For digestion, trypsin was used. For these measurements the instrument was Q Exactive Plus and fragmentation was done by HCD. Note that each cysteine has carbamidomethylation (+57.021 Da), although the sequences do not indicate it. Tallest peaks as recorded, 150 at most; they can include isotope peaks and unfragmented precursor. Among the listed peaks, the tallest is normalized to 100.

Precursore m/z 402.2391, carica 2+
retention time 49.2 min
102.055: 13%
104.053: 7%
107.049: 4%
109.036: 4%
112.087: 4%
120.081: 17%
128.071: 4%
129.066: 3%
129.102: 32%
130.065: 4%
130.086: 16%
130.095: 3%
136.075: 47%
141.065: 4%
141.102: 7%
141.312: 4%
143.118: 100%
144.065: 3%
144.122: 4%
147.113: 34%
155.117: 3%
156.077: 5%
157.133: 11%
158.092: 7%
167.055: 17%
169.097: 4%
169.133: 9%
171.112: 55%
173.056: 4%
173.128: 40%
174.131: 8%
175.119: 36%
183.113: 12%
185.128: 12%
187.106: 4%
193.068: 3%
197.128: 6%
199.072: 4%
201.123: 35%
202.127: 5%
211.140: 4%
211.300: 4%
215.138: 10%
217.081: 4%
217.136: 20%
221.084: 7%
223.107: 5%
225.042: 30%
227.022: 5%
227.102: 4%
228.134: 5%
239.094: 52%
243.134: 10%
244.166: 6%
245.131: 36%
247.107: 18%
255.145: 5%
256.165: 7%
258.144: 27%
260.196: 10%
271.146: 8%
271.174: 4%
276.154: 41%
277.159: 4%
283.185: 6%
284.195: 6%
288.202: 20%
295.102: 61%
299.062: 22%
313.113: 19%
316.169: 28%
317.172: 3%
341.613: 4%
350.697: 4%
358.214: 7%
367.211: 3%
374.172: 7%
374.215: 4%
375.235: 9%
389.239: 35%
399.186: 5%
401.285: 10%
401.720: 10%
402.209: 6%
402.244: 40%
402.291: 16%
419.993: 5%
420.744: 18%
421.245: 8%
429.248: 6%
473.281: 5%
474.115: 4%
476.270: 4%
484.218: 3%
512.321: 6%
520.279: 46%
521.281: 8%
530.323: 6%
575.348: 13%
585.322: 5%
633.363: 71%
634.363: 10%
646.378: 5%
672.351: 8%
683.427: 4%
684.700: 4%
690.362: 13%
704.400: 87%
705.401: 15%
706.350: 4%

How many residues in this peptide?
7 residues.

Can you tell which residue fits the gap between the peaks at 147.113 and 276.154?
Spacing 129.041 -> glutamate (E), residue mass 129.043.

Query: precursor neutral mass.
802.464 Da, the result of (m/z minus 1.00728) times 2.

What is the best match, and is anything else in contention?
1. VALMIEK: secure, 99%

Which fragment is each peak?
* 147.113 = y(1)
* 276.154 = y(2)
* 389.239 = y(3)
* 520.279 = y(4)
* 633.363 = y(5)
* 704.400 = y(6)
* 171.112 = b(2)
* 284.195 = b(3)
* 129.102 = y(1)-18
* 130.086 = y(1)-17
* 258.144 = y(2)-18
* 143.118 = a(2)
* 316.169 = int ALM
* 358.214 = int LMI
* 374.172 = int MIE
* 102.055 = immonium E
* 104.053 = immonium M
* 144.122 = a(2) M+1
* 277.159 = y(2) M+1
* 317.172 = int ALM M+1
* 521.281 = y(4) M+1
* 634.363 = y(5) M+1
* 705.401 = y(6) M+1

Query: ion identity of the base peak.
m/z 143.118 is a(2): the first 2 residues (VA), charge 1+, minus CO.